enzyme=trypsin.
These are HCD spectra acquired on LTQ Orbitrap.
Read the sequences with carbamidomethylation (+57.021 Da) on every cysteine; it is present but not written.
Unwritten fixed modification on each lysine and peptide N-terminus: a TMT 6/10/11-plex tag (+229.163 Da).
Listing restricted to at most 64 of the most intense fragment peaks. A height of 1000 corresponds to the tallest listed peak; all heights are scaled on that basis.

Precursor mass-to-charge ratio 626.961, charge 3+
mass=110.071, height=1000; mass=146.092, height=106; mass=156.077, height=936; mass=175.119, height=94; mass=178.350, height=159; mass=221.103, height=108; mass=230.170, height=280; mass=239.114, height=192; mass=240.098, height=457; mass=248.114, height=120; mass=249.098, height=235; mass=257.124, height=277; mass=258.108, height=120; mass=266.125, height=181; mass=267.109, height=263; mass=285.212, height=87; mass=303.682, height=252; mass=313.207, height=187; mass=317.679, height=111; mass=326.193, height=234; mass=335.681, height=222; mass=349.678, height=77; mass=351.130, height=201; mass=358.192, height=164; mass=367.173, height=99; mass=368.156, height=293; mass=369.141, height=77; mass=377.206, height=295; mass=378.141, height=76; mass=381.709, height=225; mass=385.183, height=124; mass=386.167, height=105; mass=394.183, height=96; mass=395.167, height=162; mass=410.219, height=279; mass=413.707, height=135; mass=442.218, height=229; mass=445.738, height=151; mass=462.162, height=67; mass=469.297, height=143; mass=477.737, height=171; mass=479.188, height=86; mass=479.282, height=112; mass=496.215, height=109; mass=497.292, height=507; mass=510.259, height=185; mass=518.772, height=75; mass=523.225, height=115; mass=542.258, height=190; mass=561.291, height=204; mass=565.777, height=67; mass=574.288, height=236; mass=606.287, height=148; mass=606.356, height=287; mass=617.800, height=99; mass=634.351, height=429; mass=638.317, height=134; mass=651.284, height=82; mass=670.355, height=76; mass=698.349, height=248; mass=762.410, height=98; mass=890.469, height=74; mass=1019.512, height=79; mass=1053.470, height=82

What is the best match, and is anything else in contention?
#1 M(+15.99)PSHQGAEQQQQQH, 0.99

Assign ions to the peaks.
[(110.071, "immonium H"), (156.077, "y1"), (230.170, "whole tag"), (240.098, "int. GAE-H2O"), (257.124, "int. QGA"), (258.108, "int. GAE"), (266.125, "y2-H2O"), (267.109, "y2-NH3"), (349.678, "b4++"), (368.156, "int. EQQ-H2O"), (377.206, "b1"), (385.183, "int. QQQ"), (386.167, "int. EQQ"), (394.183, "y3-H2O"), (395.167, "y3-NH3"), (413.707, "b5++"), (442.218, "b6++"), (477.737, "b7++"), (497.292, "b3-CH4SO"), (523.225, "y4-NH3"), (542.258, "b8++"), (561.291, "b3"), (606.287, "b9++"), (634.351, "b4-CH4SO"), (651.284, "y5-NH3"), (670.355, "a4"), (698.349, "b4"), (762.410, "b5-CH4SO"), (890.469, "b7-CH4SO"), (1019.512, "b8-CH4SO"), (1053.470, "y9")]

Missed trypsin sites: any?
It has none.

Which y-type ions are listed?
y1 and y9.